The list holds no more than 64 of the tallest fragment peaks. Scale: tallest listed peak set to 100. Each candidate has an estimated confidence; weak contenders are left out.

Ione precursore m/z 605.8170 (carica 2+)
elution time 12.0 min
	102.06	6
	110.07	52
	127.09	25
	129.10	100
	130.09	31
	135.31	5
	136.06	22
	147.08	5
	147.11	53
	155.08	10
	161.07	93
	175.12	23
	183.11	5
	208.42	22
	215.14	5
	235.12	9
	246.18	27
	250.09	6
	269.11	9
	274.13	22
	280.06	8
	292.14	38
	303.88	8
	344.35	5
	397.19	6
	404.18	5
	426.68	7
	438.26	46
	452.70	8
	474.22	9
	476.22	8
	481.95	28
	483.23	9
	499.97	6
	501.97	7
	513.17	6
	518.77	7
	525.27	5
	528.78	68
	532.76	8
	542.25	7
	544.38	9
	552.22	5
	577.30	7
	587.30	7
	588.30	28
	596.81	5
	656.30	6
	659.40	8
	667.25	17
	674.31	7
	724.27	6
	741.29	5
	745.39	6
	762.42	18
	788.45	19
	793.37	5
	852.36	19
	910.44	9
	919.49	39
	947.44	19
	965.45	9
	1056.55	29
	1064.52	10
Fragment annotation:
| m/z | ion |
|---|---|
| 147.11 | y1 |
| 246.18 | y2 |
| 544.38 | y5 |
| 659.40 | y6 |
| 788.45 | y7 |
| 919.49 | y8 |
| 1056.55 | y9 |
| 528.78 | y9++ |
| 577.30 | y10++ |
| 155.08 | b2 |
| 292.14 | b3 |
| 552.22 | b5 |
| 667.25 | b6 |
| 724.27 | b7 |
| 852.36 | b8 |
| 426.68 | b8++ |
| 965.45 | b9 |
| 483.23 | b9++ |
| 1064.52 | b10 |
| 532.76 | b10++ |
| 129.10 | y1-H2O |
| 130.09 | y1-NH3 |
| 274.13 | b3-H2O |
| 947.44 | b9-H2O |
| 474.22 | b9-H2O++ |
| 127.09 | a2 |
| 596.81 | prec-H2O++ |
| 235.12 | PH internal |
| 269.11 | HM internal |
| 513.17 | HMED internal |
| 102.06 | E immonium |
| 110.07 | H immonium |
Suggested sequence: GPHMEDGKLVK (0.99)
Calculated monoisotopic mass: 1209.6176 Da
Mass error: +1.5 ppm
Explained intensity: 61%
Protein match: Ribosomal protein uL3-like (RPL3L, Q92901)
Protein's organism: Homo sapiens

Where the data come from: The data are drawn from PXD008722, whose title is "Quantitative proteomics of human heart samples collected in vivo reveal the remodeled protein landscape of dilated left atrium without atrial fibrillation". The sample was sourced from Homo sapiens. The protease used was trypsin. Instrument used: Q Exactive. Fragmentation used: HCD.